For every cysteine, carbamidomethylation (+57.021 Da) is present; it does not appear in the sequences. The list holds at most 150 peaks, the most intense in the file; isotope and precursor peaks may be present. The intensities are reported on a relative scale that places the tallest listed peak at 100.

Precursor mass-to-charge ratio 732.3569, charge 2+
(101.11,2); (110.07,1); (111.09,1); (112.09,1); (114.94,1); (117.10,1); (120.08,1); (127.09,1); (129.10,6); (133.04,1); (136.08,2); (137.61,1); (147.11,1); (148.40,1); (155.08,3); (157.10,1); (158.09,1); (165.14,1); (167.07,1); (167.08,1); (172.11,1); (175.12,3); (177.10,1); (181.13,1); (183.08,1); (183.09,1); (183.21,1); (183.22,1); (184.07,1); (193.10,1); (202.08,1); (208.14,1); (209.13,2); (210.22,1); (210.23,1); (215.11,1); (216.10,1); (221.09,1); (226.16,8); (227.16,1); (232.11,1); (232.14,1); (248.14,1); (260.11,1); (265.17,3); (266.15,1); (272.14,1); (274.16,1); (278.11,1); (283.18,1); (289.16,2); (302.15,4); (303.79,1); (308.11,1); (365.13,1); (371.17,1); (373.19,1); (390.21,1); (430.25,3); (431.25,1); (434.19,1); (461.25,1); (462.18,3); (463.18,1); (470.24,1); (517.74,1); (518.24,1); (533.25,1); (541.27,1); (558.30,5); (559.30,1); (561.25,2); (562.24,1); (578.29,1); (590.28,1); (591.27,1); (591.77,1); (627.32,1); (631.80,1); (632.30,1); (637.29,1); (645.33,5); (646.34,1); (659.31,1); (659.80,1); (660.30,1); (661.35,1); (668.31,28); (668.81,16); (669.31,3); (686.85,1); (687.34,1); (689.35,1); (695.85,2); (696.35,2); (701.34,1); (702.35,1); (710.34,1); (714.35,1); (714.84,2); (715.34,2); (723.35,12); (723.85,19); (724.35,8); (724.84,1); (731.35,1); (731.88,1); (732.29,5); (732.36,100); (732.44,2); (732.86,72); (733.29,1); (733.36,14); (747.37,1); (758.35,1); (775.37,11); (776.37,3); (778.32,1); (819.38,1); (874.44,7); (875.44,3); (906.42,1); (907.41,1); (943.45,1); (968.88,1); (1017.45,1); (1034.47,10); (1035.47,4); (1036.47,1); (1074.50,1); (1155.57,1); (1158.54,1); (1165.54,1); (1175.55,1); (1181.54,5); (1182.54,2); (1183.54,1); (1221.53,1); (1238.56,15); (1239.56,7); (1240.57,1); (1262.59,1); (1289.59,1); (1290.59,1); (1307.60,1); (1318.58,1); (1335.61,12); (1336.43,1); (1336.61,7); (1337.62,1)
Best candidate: no peptide assigned

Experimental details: Species of origin: Actinia fragacea. Conditions of this sample: extract: SDT buffer protein extract, trypsin digest. The digesting enzyme was trypsin. How were the spectra acquired? On Q Exactive HF, using HCD.